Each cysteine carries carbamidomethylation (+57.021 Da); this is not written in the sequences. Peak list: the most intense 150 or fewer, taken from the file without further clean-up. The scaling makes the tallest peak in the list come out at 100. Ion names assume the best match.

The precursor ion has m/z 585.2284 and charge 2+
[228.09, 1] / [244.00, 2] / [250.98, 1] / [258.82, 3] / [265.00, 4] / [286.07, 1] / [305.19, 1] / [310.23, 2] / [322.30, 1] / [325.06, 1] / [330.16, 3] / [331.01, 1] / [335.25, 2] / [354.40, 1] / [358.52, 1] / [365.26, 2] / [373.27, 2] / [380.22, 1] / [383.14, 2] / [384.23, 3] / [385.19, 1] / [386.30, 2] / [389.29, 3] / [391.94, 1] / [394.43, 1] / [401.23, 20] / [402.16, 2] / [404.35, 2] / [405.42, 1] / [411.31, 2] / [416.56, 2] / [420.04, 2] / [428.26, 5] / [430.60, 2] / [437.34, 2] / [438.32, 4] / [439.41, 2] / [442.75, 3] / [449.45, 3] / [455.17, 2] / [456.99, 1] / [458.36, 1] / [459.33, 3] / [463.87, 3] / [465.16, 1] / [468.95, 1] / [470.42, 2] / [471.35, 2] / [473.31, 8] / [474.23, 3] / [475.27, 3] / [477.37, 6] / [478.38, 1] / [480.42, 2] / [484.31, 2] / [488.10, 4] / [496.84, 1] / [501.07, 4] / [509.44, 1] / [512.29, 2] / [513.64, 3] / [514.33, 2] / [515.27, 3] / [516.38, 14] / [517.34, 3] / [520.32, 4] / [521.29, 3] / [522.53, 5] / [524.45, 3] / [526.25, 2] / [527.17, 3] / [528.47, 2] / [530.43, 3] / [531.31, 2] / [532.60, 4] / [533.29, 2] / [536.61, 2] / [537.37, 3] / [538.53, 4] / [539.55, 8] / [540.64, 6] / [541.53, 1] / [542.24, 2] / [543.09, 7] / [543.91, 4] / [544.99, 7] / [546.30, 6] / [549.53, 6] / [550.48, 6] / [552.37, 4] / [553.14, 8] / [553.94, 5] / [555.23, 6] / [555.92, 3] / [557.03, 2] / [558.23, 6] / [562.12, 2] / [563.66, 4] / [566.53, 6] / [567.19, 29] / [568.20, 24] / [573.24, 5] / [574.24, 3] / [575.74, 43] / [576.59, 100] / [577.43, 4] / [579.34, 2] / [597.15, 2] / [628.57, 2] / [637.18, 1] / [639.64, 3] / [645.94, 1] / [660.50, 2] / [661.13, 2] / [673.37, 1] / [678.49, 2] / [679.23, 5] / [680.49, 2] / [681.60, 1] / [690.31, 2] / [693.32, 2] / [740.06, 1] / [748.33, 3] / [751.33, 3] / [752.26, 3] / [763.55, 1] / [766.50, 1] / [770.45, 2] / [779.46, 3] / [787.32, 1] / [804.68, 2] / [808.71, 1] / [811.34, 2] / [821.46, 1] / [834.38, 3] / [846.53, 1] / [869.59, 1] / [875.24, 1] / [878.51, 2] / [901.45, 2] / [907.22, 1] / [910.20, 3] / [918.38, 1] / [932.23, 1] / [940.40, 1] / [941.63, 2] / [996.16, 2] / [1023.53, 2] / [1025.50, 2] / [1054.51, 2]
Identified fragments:
  330.16 y2 +S(+79.97)K(+15.99)
  401.23 y3 +A
  383.14 y3-H2O
  751.33 b7-H2O
  752.26 b7-NH3
  576.59 p-H2O^2
  402.16 y3 iso1
Plausible peptides:
  SDISKAS(+79.97)AS(+79.97)K(+15.99) 0.55
  S(+79.97)DISKASAS(+79.97)K(+15.99) 0.20
  SDIS(+79.97)KASAS(+79.97)K(+15.99) 0.15
The peaks do not settle the modification site.

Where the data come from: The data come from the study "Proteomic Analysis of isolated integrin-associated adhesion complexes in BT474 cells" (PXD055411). The sample under study is from Homo sapiens. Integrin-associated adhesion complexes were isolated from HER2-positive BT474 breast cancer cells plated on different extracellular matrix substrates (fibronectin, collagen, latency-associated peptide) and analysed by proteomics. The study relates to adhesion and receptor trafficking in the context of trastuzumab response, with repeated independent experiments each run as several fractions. Experimental condition: strain: BT474; material: isolated integrin-associated adhesion complexes. Data acquired on LTQ FT. Fragment masses are of low resolution, good to about 0.5 m/z.